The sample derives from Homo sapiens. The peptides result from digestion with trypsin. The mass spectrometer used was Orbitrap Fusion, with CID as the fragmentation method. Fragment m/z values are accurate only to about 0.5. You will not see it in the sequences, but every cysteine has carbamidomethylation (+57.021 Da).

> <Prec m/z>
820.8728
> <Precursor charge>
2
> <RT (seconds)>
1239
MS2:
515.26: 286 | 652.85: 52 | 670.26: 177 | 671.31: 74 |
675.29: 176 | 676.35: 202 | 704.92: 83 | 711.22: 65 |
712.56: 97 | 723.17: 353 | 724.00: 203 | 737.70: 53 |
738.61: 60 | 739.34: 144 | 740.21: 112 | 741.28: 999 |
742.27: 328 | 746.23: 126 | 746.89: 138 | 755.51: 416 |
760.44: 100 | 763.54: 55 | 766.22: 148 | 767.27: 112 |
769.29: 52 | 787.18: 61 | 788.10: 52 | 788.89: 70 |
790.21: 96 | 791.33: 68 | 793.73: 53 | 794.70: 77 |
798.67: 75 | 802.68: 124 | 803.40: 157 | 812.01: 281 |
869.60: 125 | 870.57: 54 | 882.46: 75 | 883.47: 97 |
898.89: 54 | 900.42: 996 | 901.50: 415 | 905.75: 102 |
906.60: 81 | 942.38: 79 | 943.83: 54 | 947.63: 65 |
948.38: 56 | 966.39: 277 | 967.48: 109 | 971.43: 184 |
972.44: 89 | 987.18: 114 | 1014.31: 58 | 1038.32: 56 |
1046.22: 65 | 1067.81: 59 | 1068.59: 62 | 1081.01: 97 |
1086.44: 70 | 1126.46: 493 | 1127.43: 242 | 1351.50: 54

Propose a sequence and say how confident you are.
HSQTTDAPQCPQGTL (very high, 99%)

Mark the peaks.
515.26 -> y5, 675.29 -> y6, 803.40 -> y7, 900.42 -> y8, 971.43 -> y9, 1086.44 -> y10, 670.26 -> b6, 741.28 -> b7, 966.39 -> b9, 1126.46 -> b10, 1351.50 -> b12, 676.35 -> b12 2+, 704.92 -> b13 2+, 755.51 -> b14 2+, 882.46 -> y8-H2O, 883.47 -> y8-NH3, 1068.59 -> y10-H2O, 948.38 -> b9-H2O, 812.01 -> p-H2O 2+, 671.31 -> b6 M+1, 742.27 -> b7 M+1, 901.50 -> y8 M+1, 967.48 -> b9 M+1, 972.44 -> y9 M+1, 1127.43 -> b10 M+1

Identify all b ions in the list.
b6, b7, b9, b10, b12, b13 and b14.

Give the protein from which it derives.
Collagen alpha-5(IV) chain (COL4A5, P29400), residues 1467 to 1481.